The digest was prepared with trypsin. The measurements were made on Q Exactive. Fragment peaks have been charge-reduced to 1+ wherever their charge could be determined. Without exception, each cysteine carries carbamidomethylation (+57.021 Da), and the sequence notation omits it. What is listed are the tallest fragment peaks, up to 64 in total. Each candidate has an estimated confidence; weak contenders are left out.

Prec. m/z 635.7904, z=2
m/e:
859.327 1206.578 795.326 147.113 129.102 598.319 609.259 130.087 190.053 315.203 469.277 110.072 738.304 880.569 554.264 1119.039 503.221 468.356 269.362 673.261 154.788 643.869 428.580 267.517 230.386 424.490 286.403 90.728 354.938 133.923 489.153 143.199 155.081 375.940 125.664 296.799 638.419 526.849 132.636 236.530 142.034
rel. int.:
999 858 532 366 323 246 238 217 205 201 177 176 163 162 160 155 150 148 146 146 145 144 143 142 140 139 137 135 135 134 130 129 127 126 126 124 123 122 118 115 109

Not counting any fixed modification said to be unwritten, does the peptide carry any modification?
Yes, specifically acetylation on the N-terminus and oxidation on M1.

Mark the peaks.
| m/z | ion |
|---|---|
| 147.113 | y1 |
| 315.203 | y3 |
| 469.277 | y5 |
| 598.319 | y6 |
| 190.053 | b1 |
| 673.261 | b5 |
| 859.327 | b7 |
| 129.102 | y1-H2O |
| 130.087 | y1-NH3 |
| 609.259 | b5-CH4SO |
| 738.304 | b6-CH4SO |
| 795.326 | b7-CH4SO |

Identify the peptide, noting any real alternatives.
- (+42.01)-M(+15.99)DRPDEGPPAK [firm, 99%]

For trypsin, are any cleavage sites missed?
No missed cleavages.